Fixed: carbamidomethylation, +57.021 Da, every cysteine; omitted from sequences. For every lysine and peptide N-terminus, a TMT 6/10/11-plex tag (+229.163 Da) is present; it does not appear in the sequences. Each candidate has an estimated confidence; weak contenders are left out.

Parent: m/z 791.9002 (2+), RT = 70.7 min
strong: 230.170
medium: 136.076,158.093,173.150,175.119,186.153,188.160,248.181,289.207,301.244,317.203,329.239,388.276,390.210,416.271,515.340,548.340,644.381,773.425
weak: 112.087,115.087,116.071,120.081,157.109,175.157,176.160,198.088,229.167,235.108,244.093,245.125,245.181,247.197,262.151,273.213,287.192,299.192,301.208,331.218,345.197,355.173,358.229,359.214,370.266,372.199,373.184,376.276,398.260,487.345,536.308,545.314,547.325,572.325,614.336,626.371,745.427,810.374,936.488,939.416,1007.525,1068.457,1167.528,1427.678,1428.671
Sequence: SVVEEYAADQSR (99%)
PTMs: only the fixed ones; Formula: C64[13C]4H108N17[15N]O25; Calculated mass: 1581.7838 Da; Precursor error: +1.3 ppm; Backbone bonds with an ion: 10 of 11; Species: Emiliania huxleyi; Observed mass: 1581.786 Da
What each peak is:
immonium R-17: 112.087
immonium Y: 136.076
y1-18: 157.109
y1-17: 158.093
y1: 175.119
cleaved tag: 230.170
int(YA): 235.108
int(DQ): 244.093
y2-17: 245.125
y2: 262.151
a1: 289.207
b1: 317.203
y3-18: 372.199
y3-17: 373.184
a2: 388.276
y3: 390.210
b2-18: 398.260
b2: 416.271
a3: 487.345
b3: 515.340
b4-18: 626.371
b4: 644.381
a5: 745.427
b5: 773.425
y7: 810.374
b6: 936.488
y8: 939.416
b7: 1007.525
y9: 1068.457
y10: 1167.528

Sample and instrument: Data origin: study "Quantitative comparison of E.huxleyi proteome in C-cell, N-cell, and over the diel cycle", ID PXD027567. Organism of origin: Emiliania huxleyi. Proteolysis: trypsin. MS2 spectra: HCD, acquired on Q Exactive HF.